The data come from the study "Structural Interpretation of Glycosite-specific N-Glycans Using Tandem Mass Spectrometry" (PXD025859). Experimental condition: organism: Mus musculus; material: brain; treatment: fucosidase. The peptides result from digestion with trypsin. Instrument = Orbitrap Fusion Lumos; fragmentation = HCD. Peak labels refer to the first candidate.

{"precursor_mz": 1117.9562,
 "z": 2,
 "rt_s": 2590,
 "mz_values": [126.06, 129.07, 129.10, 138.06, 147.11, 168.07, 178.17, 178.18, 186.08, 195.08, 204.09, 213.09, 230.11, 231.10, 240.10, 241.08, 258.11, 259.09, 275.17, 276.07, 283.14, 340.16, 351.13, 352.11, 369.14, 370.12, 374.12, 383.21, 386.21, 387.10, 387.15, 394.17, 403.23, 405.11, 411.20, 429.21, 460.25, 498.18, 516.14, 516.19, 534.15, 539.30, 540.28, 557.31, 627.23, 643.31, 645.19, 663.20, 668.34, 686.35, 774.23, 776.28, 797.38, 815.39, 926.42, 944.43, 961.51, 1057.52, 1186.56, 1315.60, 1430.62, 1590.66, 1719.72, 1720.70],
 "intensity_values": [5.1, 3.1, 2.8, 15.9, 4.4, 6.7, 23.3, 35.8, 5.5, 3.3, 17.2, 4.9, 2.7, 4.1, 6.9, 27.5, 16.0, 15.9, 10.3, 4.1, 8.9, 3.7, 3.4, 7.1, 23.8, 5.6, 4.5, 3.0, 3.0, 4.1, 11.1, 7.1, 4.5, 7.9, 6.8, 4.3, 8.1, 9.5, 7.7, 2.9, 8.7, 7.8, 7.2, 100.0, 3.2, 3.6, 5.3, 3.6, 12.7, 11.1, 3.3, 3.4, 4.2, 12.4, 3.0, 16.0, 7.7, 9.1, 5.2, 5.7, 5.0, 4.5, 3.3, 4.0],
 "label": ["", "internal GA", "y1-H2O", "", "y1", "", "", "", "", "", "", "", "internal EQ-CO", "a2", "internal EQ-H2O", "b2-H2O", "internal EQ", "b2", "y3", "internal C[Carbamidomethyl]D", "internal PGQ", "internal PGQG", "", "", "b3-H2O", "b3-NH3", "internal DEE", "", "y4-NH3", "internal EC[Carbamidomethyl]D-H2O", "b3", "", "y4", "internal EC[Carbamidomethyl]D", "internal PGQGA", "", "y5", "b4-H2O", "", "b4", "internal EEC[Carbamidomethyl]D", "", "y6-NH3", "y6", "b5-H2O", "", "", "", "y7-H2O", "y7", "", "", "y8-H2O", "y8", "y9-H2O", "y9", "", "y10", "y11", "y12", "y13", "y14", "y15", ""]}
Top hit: EEQEEC[Carbamidomethyl]DEELEEEPGQGAK [99%]
Modifications: carbamidomethylation on C6; Formula: C88H135N23O43S; Monoisotopic mass: 2233.8805 Da; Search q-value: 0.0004; Protein match: Band 4.1-like protein 2 (Epb41l2, O70318); Position in protein: 751-769; Species: Mus musculus; Observed mass: 2233.898 Da